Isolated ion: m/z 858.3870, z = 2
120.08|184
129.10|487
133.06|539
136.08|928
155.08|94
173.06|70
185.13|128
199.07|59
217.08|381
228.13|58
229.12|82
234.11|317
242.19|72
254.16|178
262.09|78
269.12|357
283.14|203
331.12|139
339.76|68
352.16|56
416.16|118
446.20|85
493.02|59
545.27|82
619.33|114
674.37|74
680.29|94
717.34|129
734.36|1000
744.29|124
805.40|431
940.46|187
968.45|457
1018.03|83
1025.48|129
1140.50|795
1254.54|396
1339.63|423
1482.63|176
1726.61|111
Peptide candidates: {"RPAFFDAYGDNLDTN": "99%"}
Formula: C76H106N20O26
Monoisotopic mass: 1714.7587 Da
Share of listed intensity explained: 68%
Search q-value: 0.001
Neutral mass: 1714.759 Da
Cleavage: one end was not made by the enzyme
Stretches of unproven order: R1-P2, A3-F5, L12-D13
Fragment matches: 120.08 imm. F | 133.06 y1 | 136.08 imm. Y | 173.06 int GD | 217.08 y2-NH3 | 228.13 int NL | 229.12 int LD | 234.11 y2 | 254.16 b2 | 331.12 y3-H2O | 619.33 b5 | 717.34 b6-NH3 | 734.36 b6 | 805.40 b7 | 940.46 a8 | 968.45 b8 | 1025.48 b9 | 1140.50 b10 | 1254.54 b11

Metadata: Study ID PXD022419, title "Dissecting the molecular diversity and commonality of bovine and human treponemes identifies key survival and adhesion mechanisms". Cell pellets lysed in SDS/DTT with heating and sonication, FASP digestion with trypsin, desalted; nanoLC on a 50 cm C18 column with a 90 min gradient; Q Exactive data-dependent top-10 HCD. Experimental condition: organism: Treponema pedis; material: cell pellet. Protease for the digest: trypsin. Tandem mass spectra were obtained on Q Exactive.